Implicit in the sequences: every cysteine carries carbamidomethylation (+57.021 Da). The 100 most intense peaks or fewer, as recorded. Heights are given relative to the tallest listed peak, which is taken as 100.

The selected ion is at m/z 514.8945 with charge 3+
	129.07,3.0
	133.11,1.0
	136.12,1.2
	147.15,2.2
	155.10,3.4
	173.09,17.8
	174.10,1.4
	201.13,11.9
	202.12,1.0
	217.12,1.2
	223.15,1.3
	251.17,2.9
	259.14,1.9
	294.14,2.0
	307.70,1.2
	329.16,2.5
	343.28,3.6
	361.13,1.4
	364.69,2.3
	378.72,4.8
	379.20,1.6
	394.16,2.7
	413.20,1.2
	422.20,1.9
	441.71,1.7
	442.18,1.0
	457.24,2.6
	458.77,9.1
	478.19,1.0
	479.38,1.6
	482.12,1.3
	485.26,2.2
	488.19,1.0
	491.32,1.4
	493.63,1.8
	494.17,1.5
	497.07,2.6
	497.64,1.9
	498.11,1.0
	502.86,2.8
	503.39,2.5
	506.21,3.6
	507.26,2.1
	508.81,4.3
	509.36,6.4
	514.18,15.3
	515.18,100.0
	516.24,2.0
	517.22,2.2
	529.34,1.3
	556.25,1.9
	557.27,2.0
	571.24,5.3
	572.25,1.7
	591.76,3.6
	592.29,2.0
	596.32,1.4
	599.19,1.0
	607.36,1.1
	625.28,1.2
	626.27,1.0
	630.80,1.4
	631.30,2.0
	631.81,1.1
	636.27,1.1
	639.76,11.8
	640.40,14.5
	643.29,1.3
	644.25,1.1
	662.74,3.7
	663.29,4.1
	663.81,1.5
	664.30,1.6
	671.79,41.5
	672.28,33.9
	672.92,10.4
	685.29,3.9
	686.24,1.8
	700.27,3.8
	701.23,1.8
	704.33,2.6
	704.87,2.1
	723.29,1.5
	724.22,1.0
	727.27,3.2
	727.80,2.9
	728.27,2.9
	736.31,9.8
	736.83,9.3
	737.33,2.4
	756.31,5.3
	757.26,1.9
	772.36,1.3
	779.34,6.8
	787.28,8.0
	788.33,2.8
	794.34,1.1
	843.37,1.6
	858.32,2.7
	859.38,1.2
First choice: AECRPAASENYM(ox)K
Estimated probability: 99%
Modifications: oxidation on M12
Monoisotopic mass: 1541.6603 Da
Bond coverage: 11 of 12
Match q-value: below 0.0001
Source protein: General transcription factor IIF subunit 2 (Gtf2f2, Q8R0A0)
Location: 114-126
Species: Mus musculus
Neutral mass: 1541.662 Da
Labelled peaks: 671.79 y11++, 173.09 a2, 201.13 b2, 736.31 y12++, 787.28 y6, 756.31 b7, 571.24 y4, 378.72 b7++, 685.29 b6, 700.27 y5, 662.74 y11-H2O++, 343.28 b6++, 591.76 y10++, 788.33 y6 isotope, 858.32 y7, 457.24 y3, 147.15 y1, 517.22 b4, 294.14 y2, 757.26 b7 isotope, 701.23 y5 isotope, 686.24 b6 isotope, 572.25 y4 isotope, 843.37 b8, 361.13 b3, 136.12 imm Y, 859.38 y7 isotope

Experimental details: The sample originates from Mus musculus. Digest: trypsin. Precursors were fragmented using HCD; instrument: Orbitrap Fusion Lumos. Low-resolution MS/MS; allow 0.5 m/z on fragment masses.